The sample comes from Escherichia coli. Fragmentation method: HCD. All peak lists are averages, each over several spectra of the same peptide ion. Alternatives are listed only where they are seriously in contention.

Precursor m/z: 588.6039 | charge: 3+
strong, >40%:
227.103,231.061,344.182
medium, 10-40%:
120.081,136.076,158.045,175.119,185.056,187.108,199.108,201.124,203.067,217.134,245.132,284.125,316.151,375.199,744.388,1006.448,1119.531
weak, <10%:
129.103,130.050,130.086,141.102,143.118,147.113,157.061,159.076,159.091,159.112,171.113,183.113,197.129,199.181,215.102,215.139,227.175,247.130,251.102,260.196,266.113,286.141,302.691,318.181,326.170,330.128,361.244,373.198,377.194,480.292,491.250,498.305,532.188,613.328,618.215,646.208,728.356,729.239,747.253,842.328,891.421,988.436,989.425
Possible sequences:
1) N[+0.9840]DVSDLIDYDDHTLK (0.99)
Molecular formula: C75H114N18O31
Explained intensity: 31%
Bonds covered: 12 of 14
Protein: Vitamin B12 transporter BtuB (btuB, P06129)
Residues: 458-472
Species: Escherichia coli
Assignments: 129.10 = y_1-H2O, 130.09 = y_1-NH3, 136.08 = immonium Y, 147.11 = y_1, 203.07 = a_2, 231.06 = b_2, 260.20 = y_2, 316.15 = int SDL, 330.13 = b_3, 361.24 = y_3, 480.29 = y_4-H2O, 498.31 = y_4, 532.19 = b_5, 613.33 = y_5, 728.36 = y_6, 891.42 = y_7, 988.44 = y_8-H2O, 989.43 = y_8-NH3, 1006.45 = y_8, 1119.53 = y_9